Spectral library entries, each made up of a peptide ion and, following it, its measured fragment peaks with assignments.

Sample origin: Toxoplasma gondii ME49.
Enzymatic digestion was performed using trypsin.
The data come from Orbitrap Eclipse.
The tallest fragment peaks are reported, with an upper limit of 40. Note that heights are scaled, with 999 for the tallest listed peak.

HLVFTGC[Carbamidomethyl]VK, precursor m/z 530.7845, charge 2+
84.080 107 Imm-K-NH3
86.096 168 Imm-L/I
110.071 760 Imm-H
120.081 57 Imm-F
129.102 141 y1-H2O
130.086 99 y1-NH3
136.075 83
138.067 48
143.117 211
147.112 140 y1
171.113 73
175.119 90
178.134 50
207.113 51
223.155 590 a2
246.182 62 y2
251.150 664 b2
332.208 198 b3-H2O
350.220 118 b3
388.230 62
406.215 48 y3
463.234 72 y4
521.771 95
559.322 49
564.282 170 y5
565.244 57
605.337 72
606.338 81
655.360 48 b6
672.390 60
680.388 49
711.350 373 y6
718.413 91
724.368 50
810.418 999 y7
815.390 108 b7
818.392 54
889.483 81
890.483 208
923.502 469 y8
Probability correct: 99%